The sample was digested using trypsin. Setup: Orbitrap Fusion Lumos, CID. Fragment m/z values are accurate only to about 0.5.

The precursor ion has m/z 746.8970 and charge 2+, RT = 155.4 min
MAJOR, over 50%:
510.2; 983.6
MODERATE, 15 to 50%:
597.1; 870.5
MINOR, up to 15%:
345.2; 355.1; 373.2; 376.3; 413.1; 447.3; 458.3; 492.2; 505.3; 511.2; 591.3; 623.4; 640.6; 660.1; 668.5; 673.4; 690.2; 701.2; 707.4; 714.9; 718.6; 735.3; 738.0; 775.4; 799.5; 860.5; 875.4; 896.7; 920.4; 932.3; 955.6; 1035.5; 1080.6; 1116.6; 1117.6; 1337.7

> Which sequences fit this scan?
[+229.1629]-DLPLMALPPC[+57.0215]H
ID confidence: 0.99

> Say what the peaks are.
345.2 = b1, 413.1 = y3, 458.3 = b2, 492.2 = y4-18, 510.2 = y4, 511.2 = y4 13C, 623.4 = y5, 640.6 = a4, 668.5 = b4, 738.0 = precursor-18(2+), 799.5 = b5, 870.5 = b6, 920.4 = y8-18, 955.6 = a7, 983.6 = b7, 1035.5 = y9, 1080.6 = b8, 1337.7 = b10

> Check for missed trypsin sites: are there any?
No missed cleavages.

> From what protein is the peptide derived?
Thymidylate synthase (TYMS, P04818), residues 186 to 196.

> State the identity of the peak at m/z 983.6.
The ion observed at m/z 983.6 is b7. It represents the first 7 residues (DLPLMAL), charge 1+.

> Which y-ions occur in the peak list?
y3, y4, y5 and y9.